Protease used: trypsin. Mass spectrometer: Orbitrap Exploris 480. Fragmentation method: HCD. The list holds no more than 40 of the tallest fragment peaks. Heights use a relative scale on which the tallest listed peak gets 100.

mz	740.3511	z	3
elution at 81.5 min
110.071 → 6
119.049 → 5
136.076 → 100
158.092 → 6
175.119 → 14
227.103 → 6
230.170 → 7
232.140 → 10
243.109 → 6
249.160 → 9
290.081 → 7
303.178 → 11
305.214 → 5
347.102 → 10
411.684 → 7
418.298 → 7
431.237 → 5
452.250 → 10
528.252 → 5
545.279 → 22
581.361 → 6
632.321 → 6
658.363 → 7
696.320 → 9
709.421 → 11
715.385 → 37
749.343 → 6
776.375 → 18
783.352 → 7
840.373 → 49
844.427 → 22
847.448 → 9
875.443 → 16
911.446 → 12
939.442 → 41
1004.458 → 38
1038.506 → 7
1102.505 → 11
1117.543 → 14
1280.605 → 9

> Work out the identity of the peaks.
175.12 y1, 232.14 y2, 303.18 y3, 431.24 y4, 545.28 y5, 658.36 y6, 715.39 y7, 844.43 y8, 1004.46 y9, 1117.54 y10, 1280.61 y11, 452.25 b1, 696.32 b3, 783.35 b4, 840.37 b5, 939.44 b6, 1102.51 b7, 158.09 y1-17, 528.25 y5-17, 632.32 b3-64, 776.38 b5-64, 875.44 b6-64, 1038.51 b7-64, 911.45 a6, 243.11 int. NQ, 290.08 int. C(cam)E, 347.10 int. C(cam)EG, 136.08 imm(Y), 305.21 cleaved tag

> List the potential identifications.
{"(tmtpro)-M(ox)EDSGVYLC(cam)EGINQAGR": 0.99}